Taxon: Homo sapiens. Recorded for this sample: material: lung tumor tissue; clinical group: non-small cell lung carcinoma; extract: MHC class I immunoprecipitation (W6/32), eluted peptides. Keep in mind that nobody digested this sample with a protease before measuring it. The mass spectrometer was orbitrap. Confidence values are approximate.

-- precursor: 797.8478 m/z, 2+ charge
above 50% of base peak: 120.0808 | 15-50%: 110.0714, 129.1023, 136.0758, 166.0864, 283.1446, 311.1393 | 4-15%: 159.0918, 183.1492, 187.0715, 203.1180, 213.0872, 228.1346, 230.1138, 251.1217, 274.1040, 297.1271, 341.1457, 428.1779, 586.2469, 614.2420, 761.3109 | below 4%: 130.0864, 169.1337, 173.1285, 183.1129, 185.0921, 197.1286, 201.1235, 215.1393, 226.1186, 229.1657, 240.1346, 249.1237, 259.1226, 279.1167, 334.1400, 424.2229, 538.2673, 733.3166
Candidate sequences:
1. FYLNPDQSGEFMF (90%)
PTMs: none | Calculated mass: 1593.6810 Da | Explained intensity: 63% | Backbone bonds with an ion: 5 of 12 | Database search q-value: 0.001 | Protein match: HLA class II histocompatibility antigen, DR alpha chain (HLA-DRA, P01903) | Location: 37-49 | Taxon: Homo sapiens
Fragment ions: 120.0808 imm(F), 136.0758 imm(Y), 166.0864 y_1, 185.0921 internal-PD-28, 187.0715 internal-GE, 213.0872 internal-PD, 228.1346 internal-LN, 274.1040 internal-SGE, 279.1167 y_2-18, 283.1446 a_2, 297.1271 y_2, 311.1393 b_2, 334.1400 internal-GEF, 341.1457 internal-PDQ, 424.2229 b_3, 428.1779 internal-PDQS, 538.2673 b_4, 614.2420 internal-PDQSGE, 733.3166 b_6-17